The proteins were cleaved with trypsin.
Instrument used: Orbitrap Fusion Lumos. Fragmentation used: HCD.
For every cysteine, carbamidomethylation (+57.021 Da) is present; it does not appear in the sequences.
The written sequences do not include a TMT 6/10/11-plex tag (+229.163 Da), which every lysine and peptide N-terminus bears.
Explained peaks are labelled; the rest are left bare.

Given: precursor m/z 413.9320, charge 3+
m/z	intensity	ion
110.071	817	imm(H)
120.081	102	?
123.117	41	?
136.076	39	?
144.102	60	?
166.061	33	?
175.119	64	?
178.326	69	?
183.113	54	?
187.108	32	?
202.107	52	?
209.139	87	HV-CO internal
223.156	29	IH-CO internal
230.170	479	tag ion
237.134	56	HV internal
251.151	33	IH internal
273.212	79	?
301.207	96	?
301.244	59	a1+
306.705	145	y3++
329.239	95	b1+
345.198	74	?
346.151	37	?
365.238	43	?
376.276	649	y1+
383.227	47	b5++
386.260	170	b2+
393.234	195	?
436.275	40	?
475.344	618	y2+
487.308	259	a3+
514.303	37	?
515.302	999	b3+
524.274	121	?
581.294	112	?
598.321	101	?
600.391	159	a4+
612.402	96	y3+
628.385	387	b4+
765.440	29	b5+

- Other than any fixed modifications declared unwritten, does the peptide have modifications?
  None to report.

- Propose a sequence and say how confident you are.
  VGEIHVK (near certain, 99%)

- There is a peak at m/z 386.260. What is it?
  The peak at m/z 386.260 is b2+: the first 2 residues (VG), charge 1+.

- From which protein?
  Zinc finger CCCH domain-containing protein 11A (ZC3H11A, O75152), residues 353 to 359; it is shared, with other genes numbering 2.